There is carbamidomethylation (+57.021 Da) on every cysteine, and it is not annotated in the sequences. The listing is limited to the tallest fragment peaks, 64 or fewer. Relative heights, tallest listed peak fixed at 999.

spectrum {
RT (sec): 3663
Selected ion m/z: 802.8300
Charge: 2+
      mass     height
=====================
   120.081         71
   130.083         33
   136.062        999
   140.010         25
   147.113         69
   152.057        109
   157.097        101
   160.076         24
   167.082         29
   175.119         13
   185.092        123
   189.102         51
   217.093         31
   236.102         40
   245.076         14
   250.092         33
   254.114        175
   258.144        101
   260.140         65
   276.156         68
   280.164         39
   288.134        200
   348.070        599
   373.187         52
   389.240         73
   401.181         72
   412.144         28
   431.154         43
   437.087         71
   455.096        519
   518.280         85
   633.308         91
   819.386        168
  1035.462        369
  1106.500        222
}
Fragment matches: 147.113 = y1 | 276.156 = y2 | 389.240 = y3 | 518.280 = y4 | 633.308 = y5 | 819.386 = y6 | 1035.462 = y8 | 1106.500 = y9 | 185.092 = b2 | 258.144 = y2-18 | 167.082 = b2-18 | 254.114 = b3-98 | 401.181 = b4-98 | 157.097 = a2 | 431.154 = int(EWD) | 120.081 = imm. F
Shortlist:
1. SPS[Phospho]FASEWDEIEK (80%)
2. S[Phospho]PSFASEWDEIEK (15%)
Observed mass: 1603.645 Da

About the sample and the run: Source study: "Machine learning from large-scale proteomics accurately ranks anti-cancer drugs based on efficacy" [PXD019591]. Sampled organism(s): Homo sapiens. The protease here was trypsin. Instrument = Q Exactive Plus.